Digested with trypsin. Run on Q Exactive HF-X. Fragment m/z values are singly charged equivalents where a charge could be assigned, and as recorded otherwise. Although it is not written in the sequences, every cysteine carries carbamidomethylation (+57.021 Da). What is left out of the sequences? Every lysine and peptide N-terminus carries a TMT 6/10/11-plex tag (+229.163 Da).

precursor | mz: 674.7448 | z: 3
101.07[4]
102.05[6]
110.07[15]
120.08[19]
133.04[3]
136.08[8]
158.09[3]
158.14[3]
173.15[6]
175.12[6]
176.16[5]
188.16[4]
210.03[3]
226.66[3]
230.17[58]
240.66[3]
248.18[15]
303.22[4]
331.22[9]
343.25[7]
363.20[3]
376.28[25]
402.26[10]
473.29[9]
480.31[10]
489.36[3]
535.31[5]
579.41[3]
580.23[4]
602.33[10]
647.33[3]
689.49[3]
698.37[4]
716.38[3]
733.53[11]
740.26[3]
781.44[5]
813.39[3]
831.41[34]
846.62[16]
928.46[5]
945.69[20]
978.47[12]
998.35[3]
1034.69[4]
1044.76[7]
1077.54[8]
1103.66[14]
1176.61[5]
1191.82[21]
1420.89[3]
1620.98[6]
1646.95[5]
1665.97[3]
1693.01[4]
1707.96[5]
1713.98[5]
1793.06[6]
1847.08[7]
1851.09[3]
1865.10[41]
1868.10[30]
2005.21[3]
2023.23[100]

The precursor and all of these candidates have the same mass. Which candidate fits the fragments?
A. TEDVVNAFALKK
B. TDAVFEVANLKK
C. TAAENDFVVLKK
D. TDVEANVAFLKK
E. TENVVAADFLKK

Chosen: C (TAAENDFVVLKK). Matched b and y ion counts: 6 for A, 6 for B, 18 for C, 6 for D and 6 for E.

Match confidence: 0.99
Matched peaks: 102.05 imm E | 120.08 imm F | 230.17 intact tag | 303.22 a1 | 331.22 b1 | 376.28 y1 | 402.26 b2 | 473.29 b3 | 602.33 b4 | 698.37 b5-H2O | 716.38 b5 | 733.53 y2 | 813.39 b6-H2O | 831.41 b6 | 846.62 y3 | 945.69 y4 | 978.47 b7 | 1044.76 y5 | 1077.54 b8 | 1176.61 b9 | 1191.82 y6 | 1420.89 y8 | 1620.98 y10 | 1646.95 b11